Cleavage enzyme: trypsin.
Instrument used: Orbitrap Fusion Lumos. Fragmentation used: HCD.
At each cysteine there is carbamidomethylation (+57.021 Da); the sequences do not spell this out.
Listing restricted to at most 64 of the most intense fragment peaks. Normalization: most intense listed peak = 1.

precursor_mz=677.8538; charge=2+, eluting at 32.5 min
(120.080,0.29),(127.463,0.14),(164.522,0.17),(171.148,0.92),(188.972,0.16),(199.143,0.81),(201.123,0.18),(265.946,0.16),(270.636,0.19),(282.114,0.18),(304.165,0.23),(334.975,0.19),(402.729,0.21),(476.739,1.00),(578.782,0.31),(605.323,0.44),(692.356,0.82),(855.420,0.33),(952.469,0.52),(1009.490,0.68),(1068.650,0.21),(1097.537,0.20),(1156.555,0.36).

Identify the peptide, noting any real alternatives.
1. VVFGPYSGSNTVK 0.99

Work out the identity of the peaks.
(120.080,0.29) imm(F),(127.463,0.14) none,(164.522,0.17) none,(171.148,0.92) a2,(188.972,0.16) none,(199.143,0.81) b2,(201.123,0.18) internal-TV,(265.946,0.16) none,(270.636,0.19) none,(282.114,0.18) none,(304.165,0.23) internal-VFG,(334.975,0.19) none,(402.729,0.21) none,(476.739,1.00) y9++,(578.782,0.31) y11++,(605.323,0.44) y6,(692.356,0.82) y7,(855.420,0.33) y8,(952.469,0.52) y9,(1009.490,0.68) y10,(1068.650,0.21) none,(1097.537,0.20) none,(1156.555,0.36) y11.

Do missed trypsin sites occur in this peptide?
No, none.

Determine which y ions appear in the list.
y6, y7, y8, y9, y10 and y11.

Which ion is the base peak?
Peak at m/z 476.739, assigned y9++: the last 9 residues (PYSGSNTVK), charge 2+.

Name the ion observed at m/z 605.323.
The ion y6 gives the peak at m/z 605.323; it corresponds to the last 6 residues (GSNTVK), charge 1+.